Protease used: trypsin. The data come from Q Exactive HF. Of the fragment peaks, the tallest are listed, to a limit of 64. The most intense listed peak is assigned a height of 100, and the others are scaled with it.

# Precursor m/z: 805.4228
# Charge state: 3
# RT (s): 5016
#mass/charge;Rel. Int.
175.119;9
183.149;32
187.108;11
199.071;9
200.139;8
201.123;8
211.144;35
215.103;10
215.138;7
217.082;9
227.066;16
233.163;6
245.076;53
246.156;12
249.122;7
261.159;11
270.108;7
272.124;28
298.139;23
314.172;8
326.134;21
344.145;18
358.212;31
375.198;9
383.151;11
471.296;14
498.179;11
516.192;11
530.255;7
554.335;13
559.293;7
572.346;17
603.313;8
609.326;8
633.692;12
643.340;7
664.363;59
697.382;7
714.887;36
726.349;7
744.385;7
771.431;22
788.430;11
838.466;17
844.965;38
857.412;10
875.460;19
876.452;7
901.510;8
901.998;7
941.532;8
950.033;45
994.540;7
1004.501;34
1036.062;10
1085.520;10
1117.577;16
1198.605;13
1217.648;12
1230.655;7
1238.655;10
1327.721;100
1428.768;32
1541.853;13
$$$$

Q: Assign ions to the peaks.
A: 175.12 is y1 | 183.15 is internal PL-CO | 187.11 is internal DV-CO | 211.14 is internal PL | 215.10 is internal DV | 215.14 is internal LT | 217.08 is a2 | 227.07 is b2-H2O | 233.16 is internal LF-CO | 245.08 is b2 | 246.16 is y2 | 261.16 is internal LF | 270.11 is internal GDP | 272.12 is internal DVG | 326.13 is b3-H2O | 344.15 is b3 | 358.21 is internal PLF | 375.20 is y3 | 471.30 is internal PLFL | 498.18 is b5-H2O | 516.19 is b5 | 559.29 is y10++ | 572.35 is internal PLFLT | 603.31 is y5 | 664.36 is y12++ | 714.89 is y13++ | 771.43 is y14++ | 788.43 is y7 | 844.97 is y15++ | 875.46 is y8 | 901.51 is y16++ | 950.03 is y17++ | 1004.50 is y9 | 1036.06 is y19++ | 1117.58 is y10 | 1327.72 is y12 | 1428.77 is y13 | 1541.85 is y14

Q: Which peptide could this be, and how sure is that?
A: EDVGDPLFLTPLIESGKIDEAR
Probability: 0.99

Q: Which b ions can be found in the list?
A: b2, b3 and b5.

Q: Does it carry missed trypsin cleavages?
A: 1; cleavage was missed after K17.